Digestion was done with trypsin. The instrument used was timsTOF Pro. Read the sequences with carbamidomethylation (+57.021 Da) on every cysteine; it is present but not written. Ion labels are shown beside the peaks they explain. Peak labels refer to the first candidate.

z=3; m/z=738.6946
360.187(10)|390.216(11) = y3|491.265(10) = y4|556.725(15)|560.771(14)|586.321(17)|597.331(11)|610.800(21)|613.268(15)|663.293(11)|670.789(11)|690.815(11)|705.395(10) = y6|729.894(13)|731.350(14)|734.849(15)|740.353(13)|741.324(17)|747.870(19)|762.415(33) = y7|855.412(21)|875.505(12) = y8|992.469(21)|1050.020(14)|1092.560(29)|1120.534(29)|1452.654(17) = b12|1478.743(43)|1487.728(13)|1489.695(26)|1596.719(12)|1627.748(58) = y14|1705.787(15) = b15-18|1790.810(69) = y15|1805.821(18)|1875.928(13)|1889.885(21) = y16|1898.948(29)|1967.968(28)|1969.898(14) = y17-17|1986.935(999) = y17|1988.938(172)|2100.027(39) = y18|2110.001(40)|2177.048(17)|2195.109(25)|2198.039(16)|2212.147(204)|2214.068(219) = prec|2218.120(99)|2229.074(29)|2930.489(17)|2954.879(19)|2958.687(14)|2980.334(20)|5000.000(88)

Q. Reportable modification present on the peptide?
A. None to report.

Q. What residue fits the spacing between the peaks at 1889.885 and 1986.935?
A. Here the gap is 97.050, a match for proline (P) with its residue mass of 97.053.

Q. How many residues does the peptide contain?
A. It contains 19 residues.

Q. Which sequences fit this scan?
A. NIPVYHCCTGHLGTLTWGK
Certainty: confident

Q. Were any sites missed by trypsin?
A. No.

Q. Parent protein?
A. Fatty acyl-CoA reductase (XAT740_LOCUS7873, A0A813ZDY8, Adineta ricciae), residues 521 to 539 (not unique: other genes encoding it, 3).

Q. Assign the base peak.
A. What appears at m/z 1986.935 is y17, namely the last 17 residues (PVYHCCTGHLGTLTWGK), charge 1+.